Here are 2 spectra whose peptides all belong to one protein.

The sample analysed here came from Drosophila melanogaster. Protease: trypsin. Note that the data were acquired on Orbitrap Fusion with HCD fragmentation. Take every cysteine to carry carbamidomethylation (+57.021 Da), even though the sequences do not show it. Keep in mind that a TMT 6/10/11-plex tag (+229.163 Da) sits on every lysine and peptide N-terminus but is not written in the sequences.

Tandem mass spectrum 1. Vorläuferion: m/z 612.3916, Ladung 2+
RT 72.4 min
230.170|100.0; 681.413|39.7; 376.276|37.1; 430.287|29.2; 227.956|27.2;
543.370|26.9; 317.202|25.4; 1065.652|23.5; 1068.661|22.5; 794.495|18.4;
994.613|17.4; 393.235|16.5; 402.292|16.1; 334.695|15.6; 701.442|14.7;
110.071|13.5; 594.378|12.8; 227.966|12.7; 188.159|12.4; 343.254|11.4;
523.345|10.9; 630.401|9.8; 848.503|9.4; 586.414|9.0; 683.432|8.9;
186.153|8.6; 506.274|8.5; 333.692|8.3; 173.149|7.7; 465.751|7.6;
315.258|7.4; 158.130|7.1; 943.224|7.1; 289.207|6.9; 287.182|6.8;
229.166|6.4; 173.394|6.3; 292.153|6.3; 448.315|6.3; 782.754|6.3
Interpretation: SLISAFK
Match confidence: near certain
Annotation: 230.17 whole tag | 289.21 a1 | 317.20 b1 | 376.28 y1 | 402.29 a2 | 430.29 b2 | 523.35 y2 | 543.37 b3 | 594.38 y3 | 630.40 b4 | 681.41 y4 | 683.43 b5-H2O | 701.44 b5 | 794.50 y5 | 848.50 b6

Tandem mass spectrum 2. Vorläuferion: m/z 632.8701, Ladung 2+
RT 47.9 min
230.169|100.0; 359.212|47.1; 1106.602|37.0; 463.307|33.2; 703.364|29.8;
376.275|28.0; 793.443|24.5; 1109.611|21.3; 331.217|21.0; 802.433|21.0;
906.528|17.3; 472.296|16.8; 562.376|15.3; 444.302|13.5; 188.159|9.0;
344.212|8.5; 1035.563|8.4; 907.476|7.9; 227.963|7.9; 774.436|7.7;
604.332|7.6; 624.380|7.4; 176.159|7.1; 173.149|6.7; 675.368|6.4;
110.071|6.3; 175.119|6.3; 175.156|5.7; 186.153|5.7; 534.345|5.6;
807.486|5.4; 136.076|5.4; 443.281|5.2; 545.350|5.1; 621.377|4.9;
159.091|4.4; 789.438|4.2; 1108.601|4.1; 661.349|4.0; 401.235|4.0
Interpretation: EICAVSK
Match confidence: near certain
Annotation: 230.17 whole tag | 331.22 a1 | 359.21 b1 | 376.28 y1 | 444.30 a2 | 463.31 y2 | 472.30 b2 | 545.35 y3-NH3 | 562.38 y3 | 604.33 a3 | 675.37 a4 | 703.36 b4 | 774.44 a5 | 793.44 y5 | 802.43 b5 | 906.53 y6

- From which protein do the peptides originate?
  Transcription initiation factor IIB (TfIIB, P29052).

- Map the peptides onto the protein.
  SLISAFK (112-118), EICAVSK (178-184).

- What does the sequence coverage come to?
  Coverage by residue: 14 of 315 (4%).